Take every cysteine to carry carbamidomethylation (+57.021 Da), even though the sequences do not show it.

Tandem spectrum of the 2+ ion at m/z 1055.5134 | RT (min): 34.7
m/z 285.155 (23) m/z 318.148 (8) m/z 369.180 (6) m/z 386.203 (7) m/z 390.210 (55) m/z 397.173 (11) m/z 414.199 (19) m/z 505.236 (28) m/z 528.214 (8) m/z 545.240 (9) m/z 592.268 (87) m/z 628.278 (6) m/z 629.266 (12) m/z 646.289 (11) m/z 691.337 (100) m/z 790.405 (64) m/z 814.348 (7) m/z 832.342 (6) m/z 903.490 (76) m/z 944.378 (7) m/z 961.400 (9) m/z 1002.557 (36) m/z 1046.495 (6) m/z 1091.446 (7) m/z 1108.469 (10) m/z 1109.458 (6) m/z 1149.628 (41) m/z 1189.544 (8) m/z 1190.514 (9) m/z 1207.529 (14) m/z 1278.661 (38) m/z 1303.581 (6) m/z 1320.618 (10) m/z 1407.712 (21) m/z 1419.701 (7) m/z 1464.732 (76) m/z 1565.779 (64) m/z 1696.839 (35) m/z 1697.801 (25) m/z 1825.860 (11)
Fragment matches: 390.210 (y4) | 505.236 (y5) | 592.268 (y6) | 691.337 (y7) | 790.405 (y8) | 903.490 (y9) | 1002.557 (y10) | 1149.628 (y11) | 1278.661 (y12) | 1407.712 (y13) | 1464.732 (y14) | 1565.779 (y15) | 1825.860 (y17) | 285.155 (b3) | 414.199 (b4) | 545.240 (b5) | 646.289 (b6) | 961.400 (b9) | 1108.469 (b10) | 1207.529 (b11) | 1320.618 (b12) | 397.173 (b4-NH3) | 528.214 (b5-NH3) | 628.278 (b6-H2O) | 629.266 (b6-NH3) | 814.348 (b8-H2O) | 1190.514 (b11-NH3) | 1303.581 (b12-NH3) | 386.203 (a4) | 1046.495 (precursor-H2O^2+)
Proposed peptide: GNLEMTGEEFVLVVSN[+0.9840]GGTR
Confidence: 99%
Competing matches: nothing close
Mods: deamidation on N16
Chemical formula: C89H144N24O33S
Bonds covered: 14 of 19
Protein's organism: Myxococcus xanthus
Measured neutral mass: 2109.012 Da

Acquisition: Source species: Myxococcus xanthus DK 1622. Sample details: strain: DK1622 background; material: cells. Proteins were proteolysed with trypsin. Instrument used: Orbitrap Exploris 480. Fragmentation used: HCD.